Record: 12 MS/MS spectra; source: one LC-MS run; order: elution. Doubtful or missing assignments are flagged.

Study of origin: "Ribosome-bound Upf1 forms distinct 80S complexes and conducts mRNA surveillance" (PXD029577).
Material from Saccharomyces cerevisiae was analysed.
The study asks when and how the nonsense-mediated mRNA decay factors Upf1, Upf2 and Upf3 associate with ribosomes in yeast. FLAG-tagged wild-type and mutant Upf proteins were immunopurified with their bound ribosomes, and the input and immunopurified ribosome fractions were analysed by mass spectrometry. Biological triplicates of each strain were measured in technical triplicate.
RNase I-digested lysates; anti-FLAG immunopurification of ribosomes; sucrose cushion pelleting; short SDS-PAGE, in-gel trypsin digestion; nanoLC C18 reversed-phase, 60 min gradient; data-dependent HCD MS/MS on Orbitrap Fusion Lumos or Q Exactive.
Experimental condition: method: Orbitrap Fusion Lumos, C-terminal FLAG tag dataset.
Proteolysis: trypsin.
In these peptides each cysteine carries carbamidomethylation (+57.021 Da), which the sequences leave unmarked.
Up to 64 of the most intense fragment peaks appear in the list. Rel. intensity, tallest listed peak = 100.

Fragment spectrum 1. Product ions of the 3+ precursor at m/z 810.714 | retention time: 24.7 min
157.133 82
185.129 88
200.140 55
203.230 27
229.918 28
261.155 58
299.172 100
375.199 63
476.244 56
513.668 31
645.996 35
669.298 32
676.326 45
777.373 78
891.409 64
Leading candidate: IANIEQNHLDNNYNTAETNNK
Match confidence: 90%
Annotation:
157.133 82 a2
185.129 88 b2
200.140 55 unassigned
203.230 27 unassigned
229.918 28 unassigned
261.155 58 y2
299.172 100 b3
375.199 63 y3
476.244 56 y4
513.668 31 unassigned
645.996 35 unassigned
669.298 32 unassigned
676.326 45 y6
777.373 78 y7
891.409 64 y8

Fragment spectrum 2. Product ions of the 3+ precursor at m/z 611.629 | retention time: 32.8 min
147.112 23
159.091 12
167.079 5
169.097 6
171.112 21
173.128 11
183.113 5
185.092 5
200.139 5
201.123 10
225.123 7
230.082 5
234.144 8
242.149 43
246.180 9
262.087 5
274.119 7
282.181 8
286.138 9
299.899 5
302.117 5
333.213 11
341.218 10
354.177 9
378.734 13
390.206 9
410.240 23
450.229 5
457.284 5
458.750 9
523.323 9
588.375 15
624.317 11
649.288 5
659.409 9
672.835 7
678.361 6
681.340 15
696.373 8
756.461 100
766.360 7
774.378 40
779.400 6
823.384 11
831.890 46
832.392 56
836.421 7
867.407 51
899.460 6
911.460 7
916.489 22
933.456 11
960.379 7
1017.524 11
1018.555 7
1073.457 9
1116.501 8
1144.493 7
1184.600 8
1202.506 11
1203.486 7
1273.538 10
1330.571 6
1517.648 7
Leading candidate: VADWNSDRDALEQSVK
Match confidence: 99%
Annotation:
147.112 23 y1
159.091 12 Imm-W
167.079 5 unassigned
169.097 6 unassigned
171.112 21 b2
173.128 11 unassigned
183.113 5 unassigned
185.092 5 unassigned
200.139 5 unassigned
201.123 10 unassigned
225.123 7 unassigned
230.082 5 unassigned
234.144 8 unassigned
242.149 43 unassigned
246.180 9 y2
262.087 5 unassigned
274.119 7 unassigned
282.181 8 unassigned
286.138 9 b3
299.899 5 unassigned
302.117 5 unassigned
333.213 11 y3
341.218 10 unassigned
354.177 9 unassigned
378.734 13 unassigned
390.206 9 unassigned
410.240 23 unassigned
450.229 5 unassigned
457.284 5 unassigned
458.750 9 unassigned
523.323 9 unassigned
588.375 15 unassigned
624.317 11 y11++
649.288 5 unassigned
659.409 9 unassigned
672.835 7 y12-NH3++
678.361 6 unassigned
681.340 15 y12++
696.373 8 unassigned
756.461 100 unassigned
766.360 7 unassigned
774.378 40 y13++
779.400 6 unassigned
823.384 11 y14-NH3++
831.890 46 y14++
832.392 56 y14++ iso1
836.421 7 unassigned
867.407 51 y15++
899.460 6 unassigned
911.460 7 unassigned
916.489 22 unassigned
933.456 11 unassigned
960.379 7 unassigned
1017.524 11 unassigned
1018.555 7 unassigned
1073.457 9 unassigned
1116.501 8 unassigned
1144.493 7 unassigned
1184.600 8 unassigned
1202.506 11 unassigned
1203.486 7 unassigned
1273.538 10 unassigned
1330.571 6 unassigned
1517.648 7 unassigned

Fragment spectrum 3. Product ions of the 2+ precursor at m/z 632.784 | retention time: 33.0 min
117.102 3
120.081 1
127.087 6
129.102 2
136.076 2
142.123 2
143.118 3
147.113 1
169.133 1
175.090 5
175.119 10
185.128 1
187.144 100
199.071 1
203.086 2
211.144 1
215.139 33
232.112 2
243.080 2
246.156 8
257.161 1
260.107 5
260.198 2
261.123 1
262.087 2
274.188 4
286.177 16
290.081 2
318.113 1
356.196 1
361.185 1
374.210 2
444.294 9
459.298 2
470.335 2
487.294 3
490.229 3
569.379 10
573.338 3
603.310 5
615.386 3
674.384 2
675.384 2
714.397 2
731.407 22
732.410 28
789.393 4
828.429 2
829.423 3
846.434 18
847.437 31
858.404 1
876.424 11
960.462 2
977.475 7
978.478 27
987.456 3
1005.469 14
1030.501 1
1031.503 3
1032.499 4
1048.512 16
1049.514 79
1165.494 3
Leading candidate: VCESWIEDAR
Match confidence: 90%
Annotation:
117.102 3 unassigned
120.081 1 unassigned
127.087 6 unassigned
129.102 2 unassigned
136.076 2 unassigned
142.123 2 unassigned
143.118 3 unassigned
147.113 1 unassigned
169.133 1 unassigned
175.090 5 unassigned
175.119 10 y1
185.128 1 unassigned
187.144 100 unassigned
199.071 1 unassigned
203.086 2 unassigned
211.144 1 unassigned
215.139 33 unassigned
232.112 2 a2
243.080 2 unassigned
246.156 8 y2
257.161 1 unassigned
260.107 5 b2
260.198 2 unassigned
261.123 1 unassigned
262.087 2 unassigned
274.188 4 unassigned
286.177 16 unassigned
290.081 2 unassigned
318.113 1 unassigned
356.196 1 unassigned
361.185 1 y3
374.210 2 unassigned
444.294 9 unassigned
459.298 2 unassigned
470.335 2 unassigned
487.294 3 unassigned
490.229 3 y4
569.379 10 unassigned
573.338 3 unassigned
603.310 5 y5
615.386 3 unassigned
674.384 2 unassigned
675.384 2 unassigned
714.397 2 unassigned
731.407 22 unassigned
732.410 28 unassigned
789.393 4 y6
828.429 2 unassigned
829.423 3 unassigned
846.434 18 unassigned
847.437 31 unassigned
858.404 1 y7-H2O
876.424 11 y7
960.462 2 unassigned
977.475 7 unassigned
978.478 27 unassigned
987.456 3 y8-H2O
1005.469 14 y8
1030.501 1 unassigned
1031.503 3 unassigned
1032.499 4 unassigned
1048.512 16 unassigned
1049.514 79 unassigned
1165.494 3 y9

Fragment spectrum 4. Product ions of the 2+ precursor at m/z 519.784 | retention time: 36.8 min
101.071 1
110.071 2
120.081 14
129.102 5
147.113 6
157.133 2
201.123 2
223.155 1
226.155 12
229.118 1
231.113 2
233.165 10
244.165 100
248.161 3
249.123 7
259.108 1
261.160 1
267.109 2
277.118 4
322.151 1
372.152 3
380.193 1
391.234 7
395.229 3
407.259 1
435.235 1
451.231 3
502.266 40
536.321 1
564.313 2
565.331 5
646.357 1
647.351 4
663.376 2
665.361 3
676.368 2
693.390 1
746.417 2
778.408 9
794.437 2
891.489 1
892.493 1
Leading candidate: FIDQQFLK
Match confidence: 99%
Annotation:
101.071 1 Imm-Q
110.071 2 unassigned
120.081 14 Imm-F
129.102 5 y1-H2O
147.113 6 y1
157.133 2 unassigned
201.123 2 unassigned
223.155 1 unassigned
226.155 12 unassigned
229.118 1 unassigned
231.113 2 unassigned
233.165 10 a2
244.165 100 unassigned
248.161 3 unassigned
249.123 7 unassigned
259.108 1 unassigned
261.160 1 b2
267.109 2 unassigned
277.118 4 unassigned
322.151 1 unassigned
372.152 3 unassigned
380.193 1 unassigned
391.234 7 unassigned
395.229 3 unassigned
407.259 1 y3
435.235 1 unassigned
451.231 3 unassigned
502.266 40 unassigned
536.321 1 unassigned
564.313 2 unassigned
565.331 5 unassigned
646.357 1 y5-NH3
647.351 4 unassigned
663.376 2 y5
665.361 3 unassigned
676.368 2 unassigned
693.390 1 unassigned
746.417 2 unassigned
778.408 9 y6
794.437 2 unassigned
891.489 1 y7
892.493 1 y7 iso1
Further peaks fit a co-eluting peptide: ALEHITVTQGIFTK (3+, m/z 519.96): 248.16 (y2), 395.23 (y3), 451.23 (b4), 564.31 (b5), 565.33 (y5), 665.36 (b6), 693.39 (y6), 794.44 (y7)

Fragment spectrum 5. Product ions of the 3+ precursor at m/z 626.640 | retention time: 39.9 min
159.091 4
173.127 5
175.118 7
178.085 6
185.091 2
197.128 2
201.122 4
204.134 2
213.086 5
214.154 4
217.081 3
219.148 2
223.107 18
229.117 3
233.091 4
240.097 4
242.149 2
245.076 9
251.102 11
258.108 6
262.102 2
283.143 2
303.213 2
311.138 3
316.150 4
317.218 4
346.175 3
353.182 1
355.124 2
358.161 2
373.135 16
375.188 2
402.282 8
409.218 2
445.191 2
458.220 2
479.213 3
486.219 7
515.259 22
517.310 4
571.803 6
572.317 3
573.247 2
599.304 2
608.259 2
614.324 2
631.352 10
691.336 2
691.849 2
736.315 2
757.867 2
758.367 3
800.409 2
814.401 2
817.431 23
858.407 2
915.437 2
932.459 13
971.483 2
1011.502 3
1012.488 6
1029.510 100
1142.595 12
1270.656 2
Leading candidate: YSLDEQLPDWNDVKR
Match confidence: 99%
Annotation:
159.091 4 Imm-W
173.127 5 internal-SL-CO
175.118 7 y1
178.085 6 unassigned
185.091 2 internal-PD-CO
197.128 2 unassigned
201.122 4 internal-SL
204.134 2 unassigned
213.086 5 internal-PD
214.154 4 internal-QL-CO
217.081 3 internal-DE-CO
219.148 2 unassigned
223.107 18 a2
229.117 3 internal-LD
233.091 4 b2-H2O
240.097 4 internal-EQ-H2O
242.149 2 internal-QL
245.076 9 internal-DE
251.102 11 b2
258.108 6 internal-EQ
262.102 2 unassigned
283.143 2 unassigned
303.213 2 y2
311.138 3 unassigned
316.150 4 internal-SLD
317.218 4 unassigned
346.175 3 b3-H2O
353.182 1 unassigned
355.124 2 internal-DEQ-H2O
358.161 2 internal-LDE
373.135 16 internal-DEQ
375.188 2 unassigned
402.282 8 y3
409.218 2 y6++
445.191 2 internal-SLDE
458.220 2 y7-NH3++
479.213 3 b4
486.219 7 internal-LDEQ
515.259 22 y8++
517.310 4 y4
571.803 6 y9++
572.317 3 unassigned
573.247 2 unassigned
599.304 2 unassigned
608.259 2 b5
614.324 2 y5-NH3
631.352 10 y5
691.336 2 unassigned
691.849 2 unassigned
736.315 2 b6
757.867 2 y12++
758.367 3 y12++ iso1
800.409 2 y6-NH3
814.401 2 y13++
817.431 23 y6
858.407 2 unassigned
915.437 2 y7-NH3
932.459 13 y7
971.483 2 unassigned
1011.502 3 y8-H2O
1012.488 6 y8-NH3
1029.510 100 y8
1142.595 12 y9
1270.656 2 y10

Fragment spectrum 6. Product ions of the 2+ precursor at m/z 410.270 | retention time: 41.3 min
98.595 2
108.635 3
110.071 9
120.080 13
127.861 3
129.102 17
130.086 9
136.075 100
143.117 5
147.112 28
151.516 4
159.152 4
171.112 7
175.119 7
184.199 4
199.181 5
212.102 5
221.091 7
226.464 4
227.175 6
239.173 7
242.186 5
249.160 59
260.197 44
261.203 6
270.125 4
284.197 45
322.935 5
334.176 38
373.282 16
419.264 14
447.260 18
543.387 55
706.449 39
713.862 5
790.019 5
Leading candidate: LYGLLLK
Match confidence: 95%
Annotation:
98.595 2 unassigned
108.635 3 unassigned
110.071 9 unassigned
120.080 13 unassigned
127.861 3 unassigned
129.102 17 y1-H2O
130.086 9 y1-NH3
136.075 100 Imm-Y
143.117 5 internal-GL-CO
147.112 28 y1
151.516 4 unassigned
159.152 4 unassigned
171.112 7 internal-GL
175.119 7 unassigned
184.199 4 unassigned
199.181 5 internal-LL-CO
212.102 5 unassigned
221.091 7 internal-YG
226.464 4 unassigned
227.175 6 internal-LL
239.173 7 unassigned
242.186 5 y2-H2O
249.160 59 a2
260.197 44 y2
261.203 6 unassigned
270.125 4 unassigned
284.197 45 internal-GLL
322.935 5 unassigned
334.176 38 b3
373.282 16 y3
419.264 14 a4
447.260 18 b4
543.387 55 y5
706.449 39 y6
713.862 5 unassigned
790.019 5 unassigned

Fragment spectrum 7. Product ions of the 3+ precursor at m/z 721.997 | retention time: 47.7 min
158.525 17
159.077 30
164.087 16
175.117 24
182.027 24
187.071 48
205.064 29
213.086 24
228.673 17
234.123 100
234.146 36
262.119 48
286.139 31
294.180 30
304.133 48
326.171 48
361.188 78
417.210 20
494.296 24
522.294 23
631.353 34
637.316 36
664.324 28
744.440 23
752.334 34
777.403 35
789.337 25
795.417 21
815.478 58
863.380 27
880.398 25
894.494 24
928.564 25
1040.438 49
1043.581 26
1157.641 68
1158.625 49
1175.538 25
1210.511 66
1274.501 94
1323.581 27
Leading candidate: NFVVGM[Oxidation]IISM[Oxidation]CQDDEVFK
Match confidence: 99%
Annotation:
158.525 17 unassigned
159.077 30 unassigned
164.087 16 unassigned
175.117 24 unassigned
182.027 24 unassigned
187.071 48 unassigned
205.064 29 internal-GM[Oxidation]
213.086 24 unassigned
228.673 17 unassigned
234.123 100 a2
234.146 36 unassigned
262.119 48 b2
286.139 31 unassigned
294.180 30 y2
304.133 48 internal-VGM[Oxidation]
326.171 48 unassigned
361.188 78 b3
417.210 20 unassigned
494.296 24 unassigned
522.294 23 y4
631.353 34 unassigned
637.316 36 y5
664.324 28 b6
744.440 23 unassigned
752.334 34 y6
777.403 35 b7
789.337 25 unassigned
795.417 21 unassigned
815.478 58 unassigned
863.380 27 y7-NH3
880.398 25 y7
894.494 24 unassigned
928.564 25 unassigned
1040.438 49 y8
1043.581 26 unassigned
1157.641 68 unassigned
1158.625 49 unassigned
1175.538 25 unassigned
1210.511 66 y10-CH4SO
1274.501 94 y10
1323.581 27 y11-CH4SO

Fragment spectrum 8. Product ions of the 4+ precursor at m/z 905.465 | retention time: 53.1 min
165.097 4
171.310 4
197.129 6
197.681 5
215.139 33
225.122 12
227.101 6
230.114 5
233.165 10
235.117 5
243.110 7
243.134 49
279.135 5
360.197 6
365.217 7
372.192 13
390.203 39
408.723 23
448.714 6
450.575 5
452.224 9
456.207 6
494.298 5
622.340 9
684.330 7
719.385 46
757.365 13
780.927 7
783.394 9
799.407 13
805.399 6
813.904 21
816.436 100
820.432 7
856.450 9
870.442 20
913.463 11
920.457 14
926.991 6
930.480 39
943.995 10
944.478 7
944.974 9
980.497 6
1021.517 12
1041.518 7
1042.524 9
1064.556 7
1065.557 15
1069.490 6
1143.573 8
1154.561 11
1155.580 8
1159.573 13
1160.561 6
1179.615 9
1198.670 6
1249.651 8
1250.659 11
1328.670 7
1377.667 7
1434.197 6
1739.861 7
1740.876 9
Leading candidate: ELFIPETQEVVHPHPDFLLFATQNPPGIYGGR
Match confidence: 90%
Annotation:
165.097 4 unassigned
171.310 4 unassigned
197.129 6 unassigned
197.681 5 unassigned
215.139 33 a2
225.122 12 b2-H2O
227.101 6 internal-PE
230.114 5 internal-TQ
233.165 10 unassigned
235.117 5 internal-HP
243.110 7 internal-QN
243.134 49 b2
279.135 5 unassigned
360.197 6 y7++
365.217 7 internal-PPGI
372.192 13 b3-H2O
390.203 39 b3
408.723 23 y8++
448.714 6 unassigned
450.575 5 unassigned
452.224 9 y4
456.207 6 internal-PETQ
494.298 5 unassigned
622.340 9 y6
684.330 7 unassigned
719.385 46 y7
757.365 13 unassigned
780.927 7 unassigned
783.394 9 unassigned
799.407 13 y8-NH3
805.399 6 unassigned
813.904 21 unassigned
816.436 100 y8
820.432 7 unassigned
856.450 9 unassigned
870.442 20 unassigned
913.463 11 y9-NH3
920.457 14 unassigned
926.991 6 unassigned
930.480 39 y9
943.995 10 unassigned
944.478 7 unassigned
944.974 9 unassigned
980.497 6 unassigned
1021.517 12 unassigned
1041.518 7 y10-NH3
1042.524 9 unassigned
1064.556 7 unassigned
1065.557 15 unassigned
1069.490 6 unassigned
1143.573 8 unassigned
1154.561 11 unassigned
1155.580 8 unassigned
1159.573 13 y11
1160.561 6 unassigned
1179.615 9 unassigned
1198.670 6 unassigned
1249.651 8 unassigned
1250.659 11 unassigned
1328.670 7 unassigned
1377.667 7 unassigned
1434.197 6 unassigned
1739.861 7 unassigned
1740.876 9 unassigned

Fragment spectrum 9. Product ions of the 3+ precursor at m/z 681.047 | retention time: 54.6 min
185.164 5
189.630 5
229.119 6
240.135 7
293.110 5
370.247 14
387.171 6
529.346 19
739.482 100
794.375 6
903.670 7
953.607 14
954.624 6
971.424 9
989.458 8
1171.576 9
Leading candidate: EKDPNYELVTIPLAALVR
Match confidence: 60%
Annotation:
185.164 5 unassigned
189.630 5 unassigned
229.119 6 unassigned
240.135 7 b2-H2O
293.110 5 internal-YE
370.247 14 y7++
387.171 6 unassigned
529.346 19 y5
739.482 100 y7
794.375 6 unassigned
903.670 7 unassigned
953.607 14 y9
954.624 6 unassigned
971.424 9 unassigned
989.458 8 b8
1171.576 9 unassigned

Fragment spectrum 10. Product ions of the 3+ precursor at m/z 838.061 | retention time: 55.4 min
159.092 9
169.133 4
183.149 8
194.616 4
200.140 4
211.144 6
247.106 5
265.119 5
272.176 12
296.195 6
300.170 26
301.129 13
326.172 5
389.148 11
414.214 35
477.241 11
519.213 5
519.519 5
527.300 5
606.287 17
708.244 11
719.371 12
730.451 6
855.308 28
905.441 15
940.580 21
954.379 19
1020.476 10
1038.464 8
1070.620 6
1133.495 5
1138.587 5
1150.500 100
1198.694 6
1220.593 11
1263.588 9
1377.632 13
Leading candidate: EYNLPLMSQSESLDWLENSTR
Match confidence: 90%
Annotation:
159.092 9 Imm-W
169.133 4 unassigned
183.149 8 unassigned
194.616 4 unassigned
200.140 4 unassigned
211.144 6 unassigned
247.106 5 unassigned
265.119 5 a2
272.176 12 unassigned
296.195 6 unassigned
300.170 26 unassigned
301.129 13 unassigned
326.172 5 unassigned
389.148 11 b3-H2O
414.214 35 unassigned
477.241 11 y4
519.213 5 unassigned
519.519 5 unassigned
527.300 5 unassigned
606.287 17 y5
708.244 11 unassigned
719.371 12 y6
730.451 6 unassigned
855.308 28 unassigned
905.441 15 y7
940.580 21 unassigned
954.379 19 unassigned
1020.476 10 y8
1038.464 8 unassigned
1070.620 6 unassigned
1133.495 5 unassigned
1138.587 5 unassigned
1150.500 100 unassigned
1198.694 6 unassigned
1220.593 11 y10
1263.588 9 unassigned
1377.632 13 unassigned

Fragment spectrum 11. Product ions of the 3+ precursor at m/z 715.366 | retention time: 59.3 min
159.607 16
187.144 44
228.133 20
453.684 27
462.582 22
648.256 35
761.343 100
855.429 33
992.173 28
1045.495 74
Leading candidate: TLLDNTSQIIGNILENDDR
Match confidence: 60%
Annotation:
159.607 16 unassigned
187.144 44 a2
228.133 20 internal-NI
453.684 27 unassigned
462.582 22 unassigned
648.256 35 y5
761.343 100 y6
855.429 33 b8-H2O
992.173 28 unassigned
1045.495 74 y9

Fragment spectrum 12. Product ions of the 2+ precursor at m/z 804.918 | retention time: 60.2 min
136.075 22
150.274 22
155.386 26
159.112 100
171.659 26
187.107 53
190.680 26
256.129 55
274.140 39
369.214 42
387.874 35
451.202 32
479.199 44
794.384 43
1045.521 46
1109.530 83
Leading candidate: SVSLLSDIWM[Oxidation]NISK
Match confidence: 90%
Annotation:
136.075 22 unassigned
150.274 22 unassigned
155.386 26 unassigned
159.112 100 a2
171.659 26 unassigned
187.107 53 b2
190.680 26 unassigned
256.129 55 b3-H2O
274.140 39 b3
369.214 42 b4-H2O
387.874 35 unassigned
451.202 32 unassigned
479.199 44 unassigned
794.384 43 y6
1045.521 46 unassigned
1109.530 83 y9